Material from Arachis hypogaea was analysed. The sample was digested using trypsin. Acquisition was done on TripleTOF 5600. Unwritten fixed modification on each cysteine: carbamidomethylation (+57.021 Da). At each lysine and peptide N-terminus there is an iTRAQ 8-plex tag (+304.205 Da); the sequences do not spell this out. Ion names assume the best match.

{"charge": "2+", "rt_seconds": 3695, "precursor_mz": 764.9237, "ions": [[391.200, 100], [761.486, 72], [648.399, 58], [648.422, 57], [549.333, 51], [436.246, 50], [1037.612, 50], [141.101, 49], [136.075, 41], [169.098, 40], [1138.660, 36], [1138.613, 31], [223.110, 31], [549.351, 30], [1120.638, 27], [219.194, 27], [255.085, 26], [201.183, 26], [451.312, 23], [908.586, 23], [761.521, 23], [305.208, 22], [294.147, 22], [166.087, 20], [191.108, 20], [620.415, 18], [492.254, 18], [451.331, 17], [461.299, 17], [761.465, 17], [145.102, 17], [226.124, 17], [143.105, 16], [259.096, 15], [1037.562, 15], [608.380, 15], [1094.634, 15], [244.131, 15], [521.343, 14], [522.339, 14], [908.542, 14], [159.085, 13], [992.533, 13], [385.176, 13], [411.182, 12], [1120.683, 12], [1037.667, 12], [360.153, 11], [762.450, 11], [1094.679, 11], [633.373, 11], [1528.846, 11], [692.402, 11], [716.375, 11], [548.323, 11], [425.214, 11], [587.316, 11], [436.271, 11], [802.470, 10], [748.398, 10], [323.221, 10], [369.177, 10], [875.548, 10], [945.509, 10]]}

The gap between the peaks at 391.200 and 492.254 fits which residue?
Spacing 101.054 -> threonine (T), residue mass 101.048.

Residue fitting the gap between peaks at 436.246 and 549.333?
That is a gap of 113.087, so it matches leucine or isoleucine (L/I) (residue mass 113.084).

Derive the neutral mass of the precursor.
Evaluating 2 × (m/z − 1.00728) gives 1527.833 Da.

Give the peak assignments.
mz,ion
166.09,y1
223.11,y2
294.15,y3
391.20,y4
492.25,y5
436.25,b1
549.33,b2
648.40,b3
761.49,b4
908.54,b5
1037.61,b6
1138.66,b7
1120.64,b7-H2O
521.34,a2
620.42,a3
1528.85,precursor

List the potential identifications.
* MLVLFETPAGF | 99%

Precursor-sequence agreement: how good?
Calculated m/z 764.9230 implies an error of +1.0 ppm.

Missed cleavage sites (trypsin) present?
None were missed.